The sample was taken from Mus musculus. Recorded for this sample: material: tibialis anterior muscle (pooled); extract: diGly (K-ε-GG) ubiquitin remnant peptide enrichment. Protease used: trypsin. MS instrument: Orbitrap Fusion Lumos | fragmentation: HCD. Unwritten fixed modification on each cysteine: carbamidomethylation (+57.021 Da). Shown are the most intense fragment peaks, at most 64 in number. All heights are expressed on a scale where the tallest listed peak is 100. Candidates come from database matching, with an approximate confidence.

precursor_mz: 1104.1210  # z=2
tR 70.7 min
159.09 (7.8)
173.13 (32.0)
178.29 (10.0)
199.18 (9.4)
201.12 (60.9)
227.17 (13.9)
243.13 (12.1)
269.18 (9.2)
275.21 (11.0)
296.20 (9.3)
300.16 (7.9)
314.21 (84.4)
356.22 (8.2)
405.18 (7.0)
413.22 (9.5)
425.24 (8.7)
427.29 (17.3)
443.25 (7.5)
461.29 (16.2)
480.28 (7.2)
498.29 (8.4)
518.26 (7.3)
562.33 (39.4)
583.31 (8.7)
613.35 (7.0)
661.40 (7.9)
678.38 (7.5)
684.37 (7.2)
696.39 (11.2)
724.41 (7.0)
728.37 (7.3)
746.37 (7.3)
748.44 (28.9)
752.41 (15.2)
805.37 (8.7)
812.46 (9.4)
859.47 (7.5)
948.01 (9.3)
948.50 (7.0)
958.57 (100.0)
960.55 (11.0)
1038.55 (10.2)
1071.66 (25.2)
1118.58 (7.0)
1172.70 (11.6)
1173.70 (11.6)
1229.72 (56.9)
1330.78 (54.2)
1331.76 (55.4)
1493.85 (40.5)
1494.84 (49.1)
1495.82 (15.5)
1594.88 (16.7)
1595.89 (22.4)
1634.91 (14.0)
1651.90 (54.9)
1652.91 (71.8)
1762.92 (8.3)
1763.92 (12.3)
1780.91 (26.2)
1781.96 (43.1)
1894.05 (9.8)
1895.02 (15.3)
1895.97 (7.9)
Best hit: SIILEGTYTGTLPISVTWKK - 0.99
Mods: none
Calculated monoisotopic mass: 2206.2249 Da
Mass error: +1.1 ppm
Intensity explained: 76%
Cleavages seen: 16 of 19
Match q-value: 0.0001
Protein match: Titin (Ttn, A2ASS6)
Organism: Mus musculus
Observed mass: 2206.227 Da
What each peak is:
159.09 (7.8) (imm(W))
173.13 (32.0) (a2)
178.29 (10.0) (none)
199.18 (9.4) (internal II-CO)
201.12 (60.9) (b2)
227.17 (13.9) (internal II)
243.13 (12.1) (internal LE)
269.18 (9.2) (none)
275.21 (11.0) (y2)
296.20 (9.3) (b3-H2O)
300.16 (7.9) (internal LEG)
314.21 (84.4) (b3)
356.22 (8.2) (internal ILE)
405.18 (7.0) (none)
413.22 (9.5) (none)
425.24 (8.7) (none)
427.29 (17.3) (b4)
443.25 (7.5) (none)
461.29 (16.2) (y3)
480.28 (7.2) (none)
498.29 (8.4) (internal PISVT)
518.26 (7.3) (none)
562.33 (39.4) (y4)
583.31 (8.7) (none)
613.35 (7.0) (b6)
661.40 (7.9) (y5)
678.38 (7.5) (none)
684.37 (7.2) (internal PISVTW)
696.39 (11.2) (b7-H2O)
724.41 (7.0) (none)
728.37 (7.3) (none)
746.37 (7.3) (none)
748.44 (28.9) (y6)
752.41 (15.2) (none)
805.37 (8.7) (none)
812.46 (9.4) (none)
859.47 (7.5) (b8-H2O)
948.01 (9.3) (none)
948.50 (7.0) (none)
958.57 (100.0) (y8)
960.55 (11.0) (none)
1038.55 (10.2) (none)
1071.66 (25.2) (y9)
1118.58 (7.0) (b11-H2O)
1172.70 (11.6) (y10)
1173.70 (11.6) (y10 isotope)
1229.72 (56.9) (y11)
1330.78 (54.2) (y12)
1331.76 (55.4) (none)
1493.85 (40.5) (y13)
1494.84 (49.1) (y13 isotope)
1495.82 (15.5) (none)
1594.88 (16.7) (y14)
1595.89 (22.4) (y14 isotope)
1634.91 (14.0) (y15-NH3)
1651.90 (54.9) (y15)
1652.91 (71.8) (y15 isotope)
1762.92 (8.3) (y16-H2O)
1763.92 (12.3) (y16-NH3)
1780.91 (26.2) (y16)
1781.96 (43.1) (none)
1894.05 (9.8) (y17)
1895.02 (15.3) (none)
1895.97 (7.9) (none)